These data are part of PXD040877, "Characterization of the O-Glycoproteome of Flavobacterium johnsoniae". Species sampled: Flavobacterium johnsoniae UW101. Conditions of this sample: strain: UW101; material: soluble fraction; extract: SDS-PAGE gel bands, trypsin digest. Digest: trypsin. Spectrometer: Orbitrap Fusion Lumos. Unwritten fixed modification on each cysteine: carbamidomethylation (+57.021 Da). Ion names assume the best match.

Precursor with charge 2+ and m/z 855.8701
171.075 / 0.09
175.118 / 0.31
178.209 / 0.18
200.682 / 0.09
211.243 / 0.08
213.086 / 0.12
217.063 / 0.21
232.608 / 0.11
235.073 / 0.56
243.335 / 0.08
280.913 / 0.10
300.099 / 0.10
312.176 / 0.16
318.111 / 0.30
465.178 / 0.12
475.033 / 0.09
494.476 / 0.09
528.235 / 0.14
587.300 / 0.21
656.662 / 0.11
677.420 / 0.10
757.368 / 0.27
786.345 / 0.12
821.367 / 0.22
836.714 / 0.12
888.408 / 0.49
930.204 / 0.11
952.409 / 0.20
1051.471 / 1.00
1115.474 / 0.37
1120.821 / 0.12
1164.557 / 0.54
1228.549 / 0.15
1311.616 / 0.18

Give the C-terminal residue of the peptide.
Arginine, i.e. R.

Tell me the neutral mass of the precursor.
Result 1709.726 Da; calc: (m/z − 1.00728) × 2.

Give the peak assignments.
- b2-CH4SO, 171.075
- y1, 175.118
- b2-H2O, 217.063
- b2, 235.073
- y2, 312.176
- b3-H2O, 318.111
- b4-H2O, 465.178
- y4, 587.300
- y6-CH4SO, 757.368
- y6, 821.367
- y7-CH4SO, 888.408
- y7, 952.409
- y8-CH4SO, 1051.471
- y8, 1115.474
- y9-CH4SO, 1164.557
- y9, 1228.549
- y10-CH4SO, 1311.616

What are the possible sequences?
{"M(+15.99)STFLYMSM(+15.99)FQHR": "98%"}

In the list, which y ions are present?
y1, y2, y4, y6, y7, y8 and y9.

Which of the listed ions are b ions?
b2.

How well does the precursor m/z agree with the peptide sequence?
The m/z should be 855.8755 in theory, so the error is -6.3 ppm.

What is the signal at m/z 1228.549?
The signal at m/z 1228.549 is annotated y9: the last 9 residues (LYMSMFQHR), charge 1+.